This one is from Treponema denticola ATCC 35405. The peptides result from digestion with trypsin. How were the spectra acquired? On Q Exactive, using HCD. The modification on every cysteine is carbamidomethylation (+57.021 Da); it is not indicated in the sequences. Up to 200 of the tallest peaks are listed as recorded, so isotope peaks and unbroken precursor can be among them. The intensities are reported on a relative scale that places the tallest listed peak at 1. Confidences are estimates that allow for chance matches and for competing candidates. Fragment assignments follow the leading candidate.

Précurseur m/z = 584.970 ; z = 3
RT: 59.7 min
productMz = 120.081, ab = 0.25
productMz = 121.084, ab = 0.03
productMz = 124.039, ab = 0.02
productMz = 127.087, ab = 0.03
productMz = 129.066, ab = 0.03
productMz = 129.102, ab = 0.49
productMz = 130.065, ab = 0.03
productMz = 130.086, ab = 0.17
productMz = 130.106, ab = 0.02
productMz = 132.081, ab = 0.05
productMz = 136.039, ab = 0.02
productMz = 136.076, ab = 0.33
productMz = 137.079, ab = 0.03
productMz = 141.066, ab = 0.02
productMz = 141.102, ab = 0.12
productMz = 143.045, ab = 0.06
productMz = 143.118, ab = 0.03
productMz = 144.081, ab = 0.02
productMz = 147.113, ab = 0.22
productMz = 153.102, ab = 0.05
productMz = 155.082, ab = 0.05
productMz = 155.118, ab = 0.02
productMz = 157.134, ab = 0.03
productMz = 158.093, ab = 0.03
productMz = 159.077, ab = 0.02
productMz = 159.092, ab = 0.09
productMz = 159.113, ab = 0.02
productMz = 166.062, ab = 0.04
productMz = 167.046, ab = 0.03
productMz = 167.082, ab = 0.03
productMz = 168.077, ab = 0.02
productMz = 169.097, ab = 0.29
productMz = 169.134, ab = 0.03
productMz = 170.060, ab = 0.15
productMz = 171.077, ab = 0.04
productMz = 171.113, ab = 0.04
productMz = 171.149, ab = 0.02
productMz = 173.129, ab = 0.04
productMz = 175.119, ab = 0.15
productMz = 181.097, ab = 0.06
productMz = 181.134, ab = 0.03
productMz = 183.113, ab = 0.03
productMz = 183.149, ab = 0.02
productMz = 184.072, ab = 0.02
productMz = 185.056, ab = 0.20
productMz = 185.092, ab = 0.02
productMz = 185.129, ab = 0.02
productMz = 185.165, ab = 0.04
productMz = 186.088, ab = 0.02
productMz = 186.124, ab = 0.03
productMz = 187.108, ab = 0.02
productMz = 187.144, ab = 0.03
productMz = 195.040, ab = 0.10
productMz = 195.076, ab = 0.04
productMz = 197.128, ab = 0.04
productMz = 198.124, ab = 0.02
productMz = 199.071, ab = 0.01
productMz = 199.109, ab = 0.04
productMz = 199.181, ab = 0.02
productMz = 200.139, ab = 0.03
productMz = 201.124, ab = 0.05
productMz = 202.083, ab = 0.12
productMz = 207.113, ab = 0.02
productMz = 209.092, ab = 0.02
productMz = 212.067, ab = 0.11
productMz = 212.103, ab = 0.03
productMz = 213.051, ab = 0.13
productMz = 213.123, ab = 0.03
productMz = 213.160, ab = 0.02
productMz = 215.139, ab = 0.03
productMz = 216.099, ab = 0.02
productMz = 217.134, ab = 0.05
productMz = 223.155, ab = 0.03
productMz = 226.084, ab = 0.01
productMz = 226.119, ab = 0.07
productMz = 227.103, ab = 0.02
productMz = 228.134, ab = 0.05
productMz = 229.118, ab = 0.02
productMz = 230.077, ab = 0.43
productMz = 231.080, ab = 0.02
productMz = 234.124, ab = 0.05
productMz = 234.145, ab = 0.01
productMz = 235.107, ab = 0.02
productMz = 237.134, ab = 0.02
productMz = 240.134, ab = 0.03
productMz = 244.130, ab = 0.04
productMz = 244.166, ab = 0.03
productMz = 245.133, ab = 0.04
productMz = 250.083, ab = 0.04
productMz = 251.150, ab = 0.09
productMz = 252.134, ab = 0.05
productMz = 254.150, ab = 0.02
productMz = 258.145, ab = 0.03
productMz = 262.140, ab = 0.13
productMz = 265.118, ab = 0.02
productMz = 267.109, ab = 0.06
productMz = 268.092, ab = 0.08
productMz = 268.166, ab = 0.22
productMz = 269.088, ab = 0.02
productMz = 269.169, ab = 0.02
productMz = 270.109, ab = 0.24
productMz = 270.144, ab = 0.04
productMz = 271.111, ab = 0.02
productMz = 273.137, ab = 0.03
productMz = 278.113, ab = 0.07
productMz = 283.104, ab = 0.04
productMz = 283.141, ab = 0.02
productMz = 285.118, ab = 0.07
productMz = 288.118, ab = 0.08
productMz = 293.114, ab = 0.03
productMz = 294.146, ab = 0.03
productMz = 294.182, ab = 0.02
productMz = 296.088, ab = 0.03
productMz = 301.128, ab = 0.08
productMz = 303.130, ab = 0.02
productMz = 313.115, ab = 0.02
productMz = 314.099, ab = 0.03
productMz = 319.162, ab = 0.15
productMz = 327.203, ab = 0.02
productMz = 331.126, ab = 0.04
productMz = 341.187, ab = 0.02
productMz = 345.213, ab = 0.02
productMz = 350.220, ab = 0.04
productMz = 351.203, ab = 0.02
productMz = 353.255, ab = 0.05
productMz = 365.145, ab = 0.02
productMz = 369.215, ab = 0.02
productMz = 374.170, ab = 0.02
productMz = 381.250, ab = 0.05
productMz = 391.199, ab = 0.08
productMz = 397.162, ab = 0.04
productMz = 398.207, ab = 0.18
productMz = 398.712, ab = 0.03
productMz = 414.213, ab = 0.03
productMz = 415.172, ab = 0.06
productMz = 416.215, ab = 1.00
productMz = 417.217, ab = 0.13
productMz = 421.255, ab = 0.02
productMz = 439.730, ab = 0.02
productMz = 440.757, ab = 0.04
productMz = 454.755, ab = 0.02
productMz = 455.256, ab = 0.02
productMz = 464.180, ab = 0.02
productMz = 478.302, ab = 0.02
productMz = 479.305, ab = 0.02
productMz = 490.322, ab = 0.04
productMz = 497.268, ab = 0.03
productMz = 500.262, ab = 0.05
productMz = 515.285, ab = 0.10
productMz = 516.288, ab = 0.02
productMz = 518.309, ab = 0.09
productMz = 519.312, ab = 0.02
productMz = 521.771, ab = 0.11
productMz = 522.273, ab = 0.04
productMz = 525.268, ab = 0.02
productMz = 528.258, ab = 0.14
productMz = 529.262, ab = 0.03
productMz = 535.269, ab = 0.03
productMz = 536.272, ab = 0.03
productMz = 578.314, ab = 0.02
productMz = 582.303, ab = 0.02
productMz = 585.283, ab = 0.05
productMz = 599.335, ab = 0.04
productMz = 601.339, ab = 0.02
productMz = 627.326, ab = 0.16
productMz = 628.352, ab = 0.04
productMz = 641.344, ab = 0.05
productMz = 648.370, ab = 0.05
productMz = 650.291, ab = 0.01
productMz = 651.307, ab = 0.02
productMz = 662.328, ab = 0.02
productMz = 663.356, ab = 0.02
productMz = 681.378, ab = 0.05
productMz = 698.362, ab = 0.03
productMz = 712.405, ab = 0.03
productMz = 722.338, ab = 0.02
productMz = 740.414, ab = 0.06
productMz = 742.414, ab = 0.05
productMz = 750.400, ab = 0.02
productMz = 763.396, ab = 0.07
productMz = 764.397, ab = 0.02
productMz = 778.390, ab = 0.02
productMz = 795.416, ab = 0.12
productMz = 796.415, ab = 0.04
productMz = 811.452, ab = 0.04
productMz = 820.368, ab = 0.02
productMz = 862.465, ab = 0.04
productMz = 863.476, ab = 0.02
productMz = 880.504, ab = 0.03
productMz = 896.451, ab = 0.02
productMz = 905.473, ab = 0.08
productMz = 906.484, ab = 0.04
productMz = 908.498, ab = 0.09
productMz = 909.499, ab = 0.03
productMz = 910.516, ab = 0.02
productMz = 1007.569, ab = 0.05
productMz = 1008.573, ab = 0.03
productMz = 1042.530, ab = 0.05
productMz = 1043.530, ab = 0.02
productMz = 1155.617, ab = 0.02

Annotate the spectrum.
y1 +K at 147.11, y2 +D at 262.14, y3 +G at 319.16, y4 +P at 416.22, y5 +V at 515.29, y5^2+ at 258.15, y7 +NI at 742.41, y8 +Y at 905.47, y9 +H at 1042.53, y9^2+ at 521.77, y10 +I at 1155.62, y10^2+ at 578.31, b2 +DN at 230.08, b3 +T at 331.13, y1-18 at 129.10, y1-17 at 130.09, y2-18 at 244.13, y4-18 at 398.21, y5-18 at 497.27, b2-18 at 212.07, b2-17 at 213.05, b3-18 at 313.12, b3-17 at 314.10, a2 at 202.08, a3 at 303.13, int. TPA-18 at 252.13, int. VPG at 254.15, int. PAV at 268.17, int. PGD at 270.11, int. TPA at 270.14, int. NIV at 327.20, int. VIH at 350.22, int. TPAV at 369.22, int. PAVI at 381.25, int. YNI at 391.20, int. IHY at 414.21, int. HYN at 415.17, int. AVIH at 421.26, int. PAVIH at 518.31, int. IHYN at 528.26, imm Y at 136.08, y1-18 isotope at 130.11, imm Y isotope at 137.08, b2 isotope at 231.08, int. PAV isotope at 269.17, int. PGD isotope at 271.11, y4 isotope at 417.22, y5 isotope at 516.29, int. PAVIH isotope at 519.31, y9^2+ isotope at 522.27, int. IHYN isotope at 529.26, y8 isotope at 906.48, y9 isotope at 1043.53

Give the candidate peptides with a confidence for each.
DNTPAVIHYNIVPGDK 99%